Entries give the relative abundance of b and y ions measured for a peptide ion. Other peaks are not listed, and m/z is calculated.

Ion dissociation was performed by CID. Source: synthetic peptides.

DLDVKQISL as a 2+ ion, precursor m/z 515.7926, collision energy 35
219.134 50 y2
229.118 28 b2
286.158 1 b5++
332.218 4 y3
344.145 32 b3
344.224 32 y6++
350.187 1 b6++
401.737 5 y7++
406.729 3 b7++
443.214 40 b4
450.245 60 b8++
458.279 4 y8++
460.277 7 y4
571.309 3 b5
588.372 63 y5
687.440 26 y6
699.367 6 b6
802.467 84 y7
812.451 100 b7
899.483 49 b8
915.551 1 y8

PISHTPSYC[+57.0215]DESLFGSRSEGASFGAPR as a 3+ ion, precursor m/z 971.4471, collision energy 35
272.172 1 y2
298.176 1 b3
317.669 1 y6++
343.209 1 y3
353.188 1 y7++
400.230 1 y4
435.235 1 b4
442.219 1 b8++
446.220 1 y9++
489.736 1 y10++
522.234 1 b9++
536.283 4 b5
547.299 1 y5
567.786 1 y11++
611.302 1 y12++
633.336 1 b6
634.331 1 y6
639.813 1 y13++
644.269 1 b11++
705.368 1 y7
713.347 1 y14++
720.367 1 b7
744.327 1 b13++
762.389 3 y8
769.889 1 y15++
813.405 5 y16++
846.372 1 b15++
877.926 14 y17++
883.431 2 b8
889.888 3 b16++
891.432 1 y9
935.440 2 y18++
978.464 1 y10
1011.455 1 b18++
1015.455 3 y19++
1043.462 1 b9
1075.976 1 b19++
1096.987 1 y20++
1104.487 1 b20++
1134.565 1 y11
1140.503 7 y21++
1158.488 2 b10
1183.521 1 b22++
1189.029 100 y22++
1221.597 1 y12
1239.553 23 y23++
1257.056 1 b23++
1278.619 1 y13
1285.566 1 b24++
1287.531 1 b11
1308.083 4 y24++
1321.085 1 b25++
1351.599 8 y25++
1369.611 1 b26++
1374.563 1 b12
1425.687 1 y14
1487.647 1 b13
1538.771 1 y15
1625.803 1 y16
1634.716 1 b14
1691.737 1 b15
1754.846 1 y17

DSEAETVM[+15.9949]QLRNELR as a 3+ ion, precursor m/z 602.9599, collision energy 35
175.119 3 y1
203.066 6 b2
209.126 1 y3++
266.148 1 y4++
288.203 16 y2
332.109 6 b3
344.198 6 y5++
400.741 3 y6++
403.146 8 b4
417.246 6 y3
464.770 5 y7++
531.289 7 y4
532.189 9 b5
538.287 29 y8++
587.822 28 y9++
633.236 3 b6
638.346 57 y10++
638.796 57 b11++
687.390 2 y5
695.817 7 b12++
702.867 86 y11++
732.305 2 b7
738.385 100 y12++
800.474 1 y6
802.907 43 y13++
816.880 1 b14++
846.423 1 y14++
879.340 1 b8
928.532 1 y7
1007.399 1 b9
1075.568 1 y8
1120.483 1 b10
1174.636 1 y9
1276.584 1 b11
1475.763 1 y12

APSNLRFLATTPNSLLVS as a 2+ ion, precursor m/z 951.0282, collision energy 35
318.202 1 y3
370.172 1 b4
431.286 1 y4
483.256 3 b5
518.318 1 y5
536.301 1 b10++
586.825 1 b11++
632.361 1 y6
635.351 1 b12++
639.357 7 b6
692.373 5 b13++
729.414 35 y7
735.889 7 b14++
766.446 2 y14++
786.426 9 b7
792.431 26 b15++
823.467 4 y15++
830.462 37 y8
848.973 74 b16++
866.983 3 y16++
898.507 100 b17++
899.510 62 b8
915.510 6 y17++
931.509 5 y9
970.547 27 b9
1002.547 9 y10
1071.595 34 b10
1115.631 3 y11
1172.642 53 b11
1262.699 5 y12
1269.695 1 b12
1383.738 4 b13
1418.800 3 y13
1470.770 3 b14
1531.884 1 y14
1583.854 4 b15
1645.927 1 y15
1696.938 1 b16
1732.959 1 y16

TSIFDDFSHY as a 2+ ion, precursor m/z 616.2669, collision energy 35
182.081 1 y1
189.087 10 b2
302.171 14 b3
319.140 6 y2
392.151 1 y6++
406.172 11 y3
449.239 11 b4
465.685 2 y7++
525.730 13 b9++
553.241 21 y4
564.266 12 b5
565.743 5 y9++
668.267 31 y5
679.293 7 b6
783.294 100 y6
826.362 3 b7
913.394 3 b8
930.363 100 y7
1043.447 70 y8
1050.453 5 b9
1130.479 4 y9

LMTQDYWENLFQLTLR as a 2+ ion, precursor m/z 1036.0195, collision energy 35
288.203 1 y2
346.180 2 b3
389.251 36 y3
474.238 2 b4
502.335 48 y4
567.319 1 y9++
589.265 9 b5
630.393 59 y5
660.359 2 y10++
752.328 12 b6
777.462 100 y6
799.404 1 y12++
863.433 12 y13++
890.546 28 y7
913.957 42 y14++
938.408 15 b7
979.477 2 y15++
1004.589 84 y8
1067.450 12 b8
1133.631 93 y9
1181.493 10 b9
1294.577 30 b10
1319.711 93 y10
1441.646 15 b11
1482.774 35 y11
1569.704 15 b12
1597.801 25 y12
1682.788 20 b13
1725.859 2 y13
1783.836 6 b14
1826.907 3 y14
1896.920 3 b15

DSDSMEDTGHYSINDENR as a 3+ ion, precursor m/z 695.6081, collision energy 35
203.066 3 b2
267.119 1 y4++
289.162 2 y2
318.093 4 b3
324.141 1 y5++
380.683 2 y6++
405.125 6 b4
418.204 3 y3
424.199 2 y7++
533.231 6 y4
536.166 8 b5
538.185 2 b10++
574.260 4 y9++
602.771 13 y10++
619.717 3 b11++
647.274 25 y5
653.295 24 y11++
663.233 6 b12++
665.208 8 b6
710.808 42 y12++
719.775 5 b13++
760.358 8 y6
775.329 100 y13++
776.796 5 b14++
780.235 4 b7
834.310 4 b15++
840.850 57 y14++
847.390 14 y7
881.283 4 b8
884.366 73 y15++
898.831 1 b16++
938.304 1 b9
941.879 97 y16++
955.853 1 b17++
985.395 1 y17++
1010.454 3 y8
1075.363 3 b10
1147.513 1 y9
1204.534 1 y10
1238.427 1 b11
1305.582 1 y11
1325.459 2 b12
1420.609 1 y12
1438.543 1 b13

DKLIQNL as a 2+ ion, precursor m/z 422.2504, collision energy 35
132.102 19 y1
244.129 39 b2
246.145 67 y2
299.682 8 b5++
356.703 60 b6++
357.213 76 b3
364.737 8 y6++
374.203 86 y3
470.297 78 b4
487.287 21 y4
598.356 100 b5
600.372 37 y5
712.399 87 b6
728.466 1 y6

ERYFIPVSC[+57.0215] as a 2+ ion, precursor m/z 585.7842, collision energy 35
179.048 3 y1
266.081 20 y2
286.151 1 b2
355.187 1 b5++
365.149 1 y3
449.214 2 b3
462.202 100 y4
496.764 3 b8++
521.263 3 y8++
575.286 3 y5
596.283 3 b4
709.367 87 b5
885.417 3 y7
905.488 17 b7
992.520 4 b8

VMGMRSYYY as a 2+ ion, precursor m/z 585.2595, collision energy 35
182.081 22 y1
231.116 15 b2
288.138 3 b3
288.143 3 b5++
345.145 35 y2
376.174 1 y5++
413.191 1 b7++
419.178 2 b4
470.205 5 y7++
494.723 28 b8++
508.208 6 y3
535.725 12 y8++
575.279 10 b5
595.240 2 y4
662.311 5 b6
751.341 10 y5
825.375 49 b7
882.381 4 y6
939.403 100 y7
988.438 96 b8
1070.443 6 y8

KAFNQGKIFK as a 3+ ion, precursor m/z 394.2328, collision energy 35
147.113 3 y1
200.139 1 b2
204.136 1 y3++
231.129 1 b4++
268.184 1 y4++
294.181 4 y2
295.158 1 b5++
296.694 2 y5++
323.669 1 b6++
347.208 1 b3
360.724 1 y6++
407.265 6 y3
417.745 5 y7++
444.259 6 b8++
461.251 4 b4
491.279 19 y8++
526.798 100 y9++
535.360 1 y4
589.309 1 b5
592.382 5 y5
646.331 1 b6
720.440 1 y6
774.426 1 b7
834.483 2 y7
887.510 1 b8

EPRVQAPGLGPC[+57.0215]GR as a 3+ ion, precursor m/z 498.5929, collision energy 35
175.119 1 y1
192.106 1 b3++
196.589 1 y3++
227.103 2 b2
232.140 3 y2
241.640 1 b4++
245.116 17 y4++
273.626 25 y5++
305.669 1 b5++
330.168 6 y6++
341.188 2 b6++
383.204 1 b3
389.714 3 b7++
392.171 4 y3
407.205 100 y8++
418.225 1 b8++
442.724 10 y9++
474.767 29 b9++
482.272 3 b4
489.224 83 y4
506.753 1 y10++
546.245 68 y5
556.287 1 y11++
610.331 2 b5
631.819 1 b12++
659.329 5 y6
660.330 2 b13++
681.368 11 b6
716.351 6 y7
778.421 1 b7
813.404 13 y8
835.442 1 b8
884.441 1 y9
948.526 2 b9
1005.548 1 b10
1012.499 1 y10

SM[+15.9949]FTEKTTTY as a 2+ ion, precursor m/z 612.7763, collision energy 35
182.081 16 y1
235.075 30 b2
283.129 43 y2
382.143 21 b3
384.177 6 y3
421.192 1 b7++
422.208 1 y7++
483.191 16 b4
485.224 9 y4
495.743 19 y8++
522.239 53 b9++
569.260 7 y9++
740.328 10 b6
742.362 26 y6
841.376 17 b7
843.409 54 y7
942.424 68 b8
990.478 100 y8
1043.471 53 b9
1137.513 1 y9